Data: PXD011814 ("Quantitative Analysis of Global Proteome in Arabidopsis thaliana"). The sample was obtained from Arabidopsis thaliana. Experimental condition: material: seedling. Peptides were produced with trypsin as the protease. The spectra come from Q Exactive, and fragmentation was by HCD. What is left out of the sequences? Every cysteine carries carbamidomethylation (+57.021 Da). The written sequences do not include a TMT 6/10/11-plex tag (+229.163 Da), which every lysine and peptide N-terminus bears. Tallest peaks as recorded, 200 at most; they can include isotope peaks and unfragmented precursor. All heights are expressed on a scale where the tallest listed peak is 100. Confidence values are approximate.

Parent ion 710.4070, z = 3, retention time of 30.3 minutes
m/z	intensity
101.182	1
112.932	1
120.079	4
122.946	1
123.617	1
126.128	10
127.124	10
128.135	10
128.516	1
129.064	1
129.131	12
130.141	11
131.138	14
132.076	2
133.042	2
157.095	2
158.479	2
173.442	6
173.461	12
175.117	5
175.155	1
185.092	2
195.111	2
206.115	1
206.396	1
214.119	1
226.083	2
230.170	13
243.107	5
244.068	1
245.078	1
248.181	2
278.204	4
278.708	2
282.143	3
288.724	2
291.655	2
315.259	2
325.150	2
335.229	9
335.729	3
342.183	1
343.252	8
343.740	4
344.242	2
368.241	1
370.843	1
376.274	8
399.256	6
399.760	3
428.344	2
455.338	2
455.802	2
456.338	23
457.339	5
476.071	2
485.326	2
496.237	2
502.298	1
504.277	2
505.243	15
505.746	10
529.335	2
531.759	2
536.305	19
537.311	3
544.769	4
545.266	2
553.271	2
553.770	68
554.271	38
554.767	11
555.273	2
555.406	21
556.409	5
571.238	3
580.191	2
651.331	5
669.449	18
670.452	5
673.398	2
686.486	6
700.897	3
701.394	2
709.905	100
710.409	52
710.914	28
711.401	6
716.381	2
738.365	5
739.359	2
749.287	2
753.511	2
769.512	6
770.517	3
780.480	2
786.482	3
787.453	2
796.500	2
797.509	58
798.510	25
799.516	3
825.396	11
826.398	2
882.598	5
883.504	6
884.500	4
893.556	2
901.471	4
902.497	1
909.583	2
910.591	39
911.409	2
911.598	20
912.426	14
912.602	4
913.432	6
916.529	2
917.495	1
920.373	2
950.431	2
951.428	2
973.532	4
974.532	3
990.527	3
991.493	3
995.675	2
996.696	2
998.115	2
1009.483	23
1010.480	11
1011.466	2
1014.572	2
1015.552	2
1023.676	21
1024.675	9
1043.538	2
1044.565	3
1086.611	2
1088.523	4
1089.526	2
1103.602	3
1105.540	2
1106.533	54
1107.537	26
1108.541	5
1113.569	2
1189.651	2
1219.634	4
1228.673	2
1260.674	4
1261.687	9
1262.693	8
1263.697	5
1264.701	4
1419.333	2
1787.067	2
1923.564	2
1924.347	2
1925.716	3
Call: LIVNQLLPPSSSDCK (prob. 0.99)
Calculated monoisotopic mass: 2128.1968 Da
Precursor neutral mass: 2128.199 Da
Ions assigned:
mz,ion
376.274,y1
536.305,y2
651.331,y3
738.365,y4
825.396,y5
912.426,y6
1009.483,y7
505.243,y7++
1106.533,y8
553.770,y8++
343.252,b1
456.338,b2
555.406,b3
669.449,b4
797.509,b5
910.591,b6
1023.676,b7
496.237,y7-H2O++
1088.523,y8-H2O
544.769,y8-H2O++
780.480,b5-NH3
893.556,b6-NH3
315.259,a1
428.344,a2
769.512,a5
882.598,a6
995.675,a7
710.409,prec+++
157.095,internal PS-CO
185.092,internal PS
195.111,internal PP
214.119,internal VN
243.107,internal NQ
282.143,internal PPS
571.238,internal PPSSSD
133.042,imm(C(cam))
230.170,cleaved tag
126.128,reporter
127.124,reporter
128.135,reporter
129.131,reporter
130.141,reporter
131.138,reporter
457.339,b2 isotope
505.746,y7++ isotope
537.311,y2 isotope
545.266,y8-H2O++ isotope
554.271,y8++ isotope
556.409,b3 isotope
670.452,b4 isotope
770.517,a5 isotope
798.510,b5 isotope
799.516,b5 2nd isotope
826.398,y5 isotope
911.598,b6 isotope
912.602,b6 2nd isotope
913.432,y6 isotope
1010.480,y7 isotope
1024.675,b7 isotope
1089.526,y8-H2O isotope
1107.537,y8 isotope
1108.541,y8 2nd isotope